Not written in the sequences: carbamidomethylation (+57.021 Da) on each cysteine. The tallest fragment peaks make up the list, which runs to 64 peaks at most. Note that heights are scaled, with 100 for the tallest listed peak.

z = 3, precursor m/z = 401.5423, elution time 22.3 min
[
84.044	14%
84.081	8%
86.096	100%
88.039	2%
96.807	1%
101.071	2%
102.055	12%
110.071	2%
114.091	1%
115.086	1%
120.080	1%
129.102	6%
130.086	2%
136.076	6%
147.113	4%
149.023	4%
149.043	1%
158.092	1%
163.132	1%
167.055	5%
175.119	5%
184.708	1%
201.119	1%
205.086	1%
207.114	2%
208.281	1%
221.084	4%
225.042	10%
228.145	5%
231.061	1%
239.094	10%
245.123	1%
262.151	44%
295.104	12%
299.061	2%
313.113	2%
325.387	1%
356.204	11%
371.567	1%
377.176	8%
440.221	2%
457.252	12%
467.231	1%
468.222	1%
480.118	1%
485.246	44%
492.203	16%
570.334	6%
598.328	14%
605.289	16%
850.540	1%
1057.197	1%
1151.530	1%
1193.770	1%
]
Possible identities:
- RAQELLDDSR	high
Mods: none
Formula: C48H83N17O19
Monoisotopic mass: 1201.6051 Da
Precursor mass error: -0.0 ppm
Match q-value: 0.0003
Organism: Helicobacter pylori
Observed mass: 1201.605 Da
Peak labels: Imm-E-H2O 84.044 | Imm-L/I 86.096 | Imm-D 88.039 | Imm-Q 101.071 | Imm-E 102.055 | y1-NH3 158.092 | y1 175.119 | b2 228.145 | int DD 231.061 | y2-NH3 245.123 | y2 262.151 | b3 356.204 | y3 377.176 | a4 457.252 | b4-H2O 467.231 | b4-NH3 468.222 | b4 485.246 | y4 492.203 | a5 570.334 | b5 598.328 | y5 605.289

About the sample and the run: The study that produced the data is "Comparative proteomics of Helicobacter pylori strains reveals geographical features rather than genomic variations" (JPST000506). The protease used was trypsin.